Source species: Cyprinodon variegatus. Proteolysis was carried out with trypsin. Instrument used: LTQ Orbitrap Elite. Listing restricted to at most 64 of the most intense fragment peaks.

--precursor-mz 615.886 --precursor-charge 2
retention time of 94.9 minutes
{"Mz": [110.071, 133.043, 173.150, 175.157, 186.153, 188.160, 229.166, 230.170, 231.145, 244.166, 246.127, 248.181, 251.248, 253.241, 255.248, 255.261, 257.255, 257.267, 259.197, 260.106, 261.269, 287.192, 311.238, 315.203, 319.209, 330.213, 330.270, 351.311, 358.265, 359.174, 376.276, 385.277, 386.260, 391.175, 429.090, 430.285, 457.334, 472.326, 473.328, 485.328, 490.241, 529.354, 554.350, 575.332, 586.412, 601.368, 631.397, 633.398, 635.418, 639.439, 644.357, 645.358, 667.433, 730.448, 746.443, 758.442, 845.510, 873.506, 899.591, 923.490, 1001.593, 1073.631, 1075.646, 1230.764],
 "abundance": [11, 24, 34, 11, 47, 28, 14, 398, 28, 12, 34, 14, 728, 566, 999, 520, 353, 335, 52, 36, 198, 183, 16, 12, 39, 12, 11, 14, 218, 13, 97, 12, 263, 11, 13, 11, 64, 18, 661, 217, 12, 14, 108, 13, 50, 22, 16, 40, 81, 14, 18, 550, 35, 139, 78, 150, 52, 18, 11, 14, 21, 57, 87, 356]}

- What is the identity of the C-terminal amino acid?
  K, lysine.

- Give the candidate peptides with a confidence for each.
  #1 [TMT6plex]-GVVC[Carbamidomethyl]IPK[TMT6plex] 0.99

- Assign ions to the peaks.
  y2 at 473.328; b4 at 645.358; intact tag at 230.170; parent at 1230.764; b2 at 386.260; a2 at 358.265; b3 at 485.328; b1 at 287.192; b5 at 758.442; a5 at 730.448; y1 at 376.276; y4 at 746.443; a3 at 457.334; a1 at 259.197; y5 at 845.510; y3 at 586.412; imm. C(cam) at 133.043; VVC[Carbamidomethyl] internal at 359.174

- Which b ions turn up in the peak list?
  b1, b2, b3, b4 and b5.